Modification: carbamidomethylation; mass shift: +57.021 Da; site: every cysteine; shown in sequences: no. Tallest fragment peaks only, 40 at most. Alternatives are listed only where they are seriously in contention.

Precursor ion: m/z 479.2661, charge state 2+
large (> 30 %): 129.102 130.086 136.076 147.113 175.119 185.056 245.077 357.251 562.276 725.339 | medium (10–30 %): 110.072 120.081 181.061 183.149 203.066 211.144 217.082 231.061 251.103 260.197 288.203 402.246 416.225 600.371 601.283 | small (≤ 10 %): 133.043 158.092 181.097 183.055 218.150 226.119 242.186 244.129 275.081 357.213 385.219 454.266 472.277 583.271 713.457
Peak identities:
  147.113 y1 +K
  260.197 y2 +L
  357.251 y3 +P
  472.277 y4 +D
  600.371 y5 +K
  713.457 y6 +I
  245.077 b2 +DE
  601.283 b5 +IKD
  129.102 y1-H2O
  130.086 y1-NH3
  242.186 y2-H2O
  454.266 y4-H2O
  583.271 b5-H2O
  217.082 a2
  357.213 IKD internal
Best match: DEIKDPLK
Confidence in the match: 99%
Formula: C42H72N10O15
Intensity explained: 44%
Cleavages seen: 6 of 7
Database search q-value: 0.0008

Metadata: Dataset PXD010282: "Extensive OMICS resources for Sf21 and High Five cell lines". The study covers Spodoptera frugiperda and Trichoplusia ni. Experimental condition: strain: Sf21; material: cells; extract: tryptic peptides, high pH reversed-phase prefractionated; method: MaxQuant Andromeda peak list, HCD FTMS. Peptides were generated by digestion with trypsin. Fragment peaks have been charge-reduced to 1+ wherever their charge could be determined.